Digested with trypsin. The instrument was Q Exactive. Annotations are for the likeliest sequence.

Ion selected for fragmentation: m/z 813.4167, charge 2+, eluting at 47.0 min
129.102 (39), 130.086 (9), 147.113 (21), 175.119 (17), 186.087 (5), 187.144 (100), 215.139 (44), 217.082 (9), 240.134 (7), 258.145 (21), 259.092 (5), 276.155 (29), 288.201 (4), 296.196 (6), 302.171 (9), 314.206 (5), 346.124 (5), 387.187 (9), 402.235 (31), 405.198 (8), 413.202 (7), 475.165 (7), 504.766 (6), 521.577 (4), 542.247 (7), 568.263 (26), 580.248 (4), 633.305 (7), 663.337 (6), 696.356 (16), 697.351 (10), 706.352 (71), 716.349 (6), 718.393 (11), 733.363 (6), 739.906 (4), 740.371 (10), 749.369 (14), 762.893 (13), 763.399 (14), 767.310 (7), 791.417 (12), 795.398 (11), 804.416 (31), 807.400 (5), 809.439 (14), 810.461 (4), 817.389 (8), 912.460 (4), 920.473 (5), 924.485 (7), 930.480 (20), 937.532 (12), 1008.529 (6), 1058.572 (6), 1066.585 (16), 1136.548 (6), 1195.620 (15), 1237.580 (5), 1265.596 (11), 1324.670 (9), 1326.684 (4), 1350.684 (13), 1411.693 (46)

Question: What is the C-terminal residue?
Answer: Lysine, i.e. K.

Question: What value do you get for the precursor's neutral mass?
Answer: Result 1624.819 Da; calc: (m/z − 1.00728) × 2.

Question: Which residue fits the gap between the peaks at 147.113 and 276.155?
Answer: For a gap of 129.042, the match is glutamate (E), with residue mass 129.043.

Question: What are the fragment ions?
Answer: 147.113: y1 +K; 276.155: y2 +E; 405.198: y3 +E; 568.263: y4 +Y; 696.356: y5 +K; 809.439: y6 +L; 937.532: y7 +K; 1066.585: y8 +E; 1195.620: y9 +E; 1324.670: y10 +E; 1411.693: y11 +S; 706.352: y11^2; 762.893: y12^2 +L; 215.139: b2 +TL; 302.171: b3 +S; 817.389: b7; 930.480: b8 +L; 1058.572: b9 +K; 1350.684: b11 +YE; 740.371: b12^2 +E; 129.102: y1-H2O; 130.086: y1-NH3; 258.145: y2-H2O; 387.187: y3-H2O; 697.351: y11-H2O^2; 413.202: b4-H2O; 542.247: b5-H2O; 912.460: b8-H2O; 187.144: a2; 804.416: p-H2O^2; 217.082: internal SE; 259.092: internal EE; 346.124: internal SEE; 475.165: internal SEEE; 763.399: y12^2 iso1

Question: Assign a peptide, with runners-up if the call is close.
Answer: TLSEEEKLKYEEK
Probability correct: 99%

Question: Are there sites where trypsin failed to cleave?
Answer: 2 found, after K7 and K9.

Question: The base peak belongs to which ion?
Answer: m/z 187.144 is identified as a2, representing the first 2 residues (TL), charge 1+, minus CO.

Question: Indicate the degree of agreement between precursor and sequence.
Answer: The calculated m/z is 813.4171, so the error is -0.5 ppm.

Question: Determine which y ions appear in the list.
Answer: y1, y2, y3, y4, y5, y6, y7, y8, y9, y10, y11 and y12.